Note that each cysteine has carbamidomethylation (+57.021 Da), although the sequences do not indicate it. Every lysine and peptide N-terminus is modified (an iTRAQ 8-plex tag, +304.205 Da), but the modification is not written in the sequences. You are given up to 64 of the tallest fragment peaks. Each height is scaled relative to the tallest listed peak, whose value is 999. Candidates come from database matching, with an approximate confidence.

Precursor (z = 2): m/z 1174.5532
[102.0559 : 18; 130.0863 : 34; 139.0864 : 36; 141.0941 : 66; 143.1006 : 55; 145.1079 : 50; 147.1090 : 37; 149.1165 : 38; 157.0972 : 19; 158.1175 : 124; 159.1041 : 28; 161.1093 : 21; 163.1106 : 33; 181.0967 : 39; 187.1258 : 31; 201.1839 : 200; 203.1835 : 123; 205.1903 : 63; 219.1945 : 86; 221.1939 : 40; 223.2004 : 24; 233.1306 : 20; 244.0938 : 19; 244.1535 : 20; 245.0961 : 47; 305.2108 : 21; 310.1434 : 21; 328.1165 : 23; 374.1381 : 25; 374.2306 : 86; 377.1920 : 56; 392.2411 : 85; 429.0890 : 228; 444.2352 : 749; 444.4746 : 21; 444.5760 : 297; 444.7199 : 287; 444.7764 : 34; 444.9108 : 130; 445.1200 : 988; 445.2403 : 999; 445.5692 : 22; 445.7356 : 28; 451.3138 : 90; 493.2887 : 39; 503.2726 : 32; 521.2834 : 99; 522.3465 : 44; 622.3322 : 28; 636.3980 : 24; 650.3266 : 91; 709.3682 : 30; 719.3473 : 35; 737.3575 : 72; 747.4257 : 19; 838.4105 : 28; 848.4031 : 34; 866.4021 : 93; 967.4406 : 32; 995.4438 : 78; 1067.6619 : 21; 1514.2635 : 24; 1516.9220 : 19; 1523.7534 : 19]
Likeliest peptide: SEESEEPM[+15.9949]ETDQNAK
ID confidence: good
Modified residues: oxidation on M8
Bond coverage: 9 of 14
Protein: Heat shock 70 kDa protein 4 (Hspa4, O88600)
Neutral mass: 2347.092 Da
Residues whose order the peaks leave open: P7-Q12
Assigned peaks: 102.0559 E immonium | 305.2108 whole tag | 392.2411 b(1) | 451.3138 y(1) | 493.2887 a(2) | 503.2726 b(2)-H2O | 521.2834 b(2) | 522.3465 y(2) | 622.3322 a(3) | 636.3980 y(3) | 650.3266 b(3) | 709.3682 a(4) | 719.3473 b(4)-H2O | 737.3575 b(4) | 747.4257 y(4)-NH3 | 838.4105 a(5) | 848.4031 b(5)-H2O | 866.4021 b(5) | 967.4406 a(6) | 995.4438 b(6)

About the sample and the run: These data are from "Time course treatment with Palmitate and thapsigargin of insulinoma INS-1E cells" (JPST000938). The sample was prepared from Rattus rattus. Sample details: material: INS-1E insulinoma cells; strain: INS-1E. The digesting enzyme was trypsin. Fragmentation by HCD; spectra measured on LTQ Orbitrap Velos.